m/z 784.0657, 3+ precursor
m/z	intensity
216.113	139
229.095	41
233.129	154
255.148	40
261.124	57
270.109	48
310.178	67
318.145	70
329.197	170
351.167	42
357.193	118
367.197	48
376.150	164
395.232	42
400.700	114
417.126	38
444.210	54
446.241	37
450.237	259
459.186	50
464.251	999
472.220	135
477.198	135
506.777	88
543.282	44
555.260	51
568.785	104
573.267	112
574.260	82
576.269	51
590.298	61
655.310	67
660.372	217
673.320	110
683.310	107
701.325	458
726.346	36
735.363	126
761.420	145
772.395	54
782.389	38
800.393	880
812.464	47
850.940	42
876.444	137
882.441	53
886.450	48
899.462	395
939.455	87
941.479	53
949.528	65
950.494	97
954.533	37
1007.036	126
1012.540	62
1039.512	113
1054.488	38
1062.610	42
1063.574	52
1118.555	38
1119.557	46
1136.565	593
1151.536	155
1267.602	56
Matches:
#1 [Carbamidomethyl]-WLDTQVVLAMPYDTPVPGYK [moderate, 75%]
Measured neutral mass: 2349.175 Da
Identified fragments: 216.113 [a1+], 233.129 [int. PY-CO], 261.124 [int. PY], 310.178 [y2+], 318.145 [int. PGY], 329.197 [a2+], 357.193 [b2+], 367.197 [y3+], 376.150 [int. PYD], 395.232 [int. TPVP], 444.210 [int. DTQV], 446.241 [y4-H2O+], 464.251 [y4+], 472.220 [b3+], 477.198 [int. PYDT], 555.260 [b4-H2O+], 568.785 [y10++], 573.267 [b4+], 660.372 [y6+], 673.320 [int. PYDTPV], 683.310 [b5-H2O+], 701.325 [b5+], 761.420 [y7+], 772.395 [a6+], 782.389 [b6-H2O+], 800.393 [b6+], 876.444 [y8+], 882.441 [b7-NH3+], 899.462 [b7+], 1012.540 [b8+], 1039.512 [y9+], 1118.555 [y10-H2O+], 1119.557 [y10-H2O+ isotope], 1136.565 [y10+], 1267.602 [y11+]

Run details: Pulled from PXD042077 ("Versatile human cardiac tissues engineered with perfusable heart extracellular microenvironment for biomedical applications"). Species of origin: Sus scrofa domesticus. Digested with trypsin. Fragmentation was carried out by HCD, with Q Exactive HF as the instrument.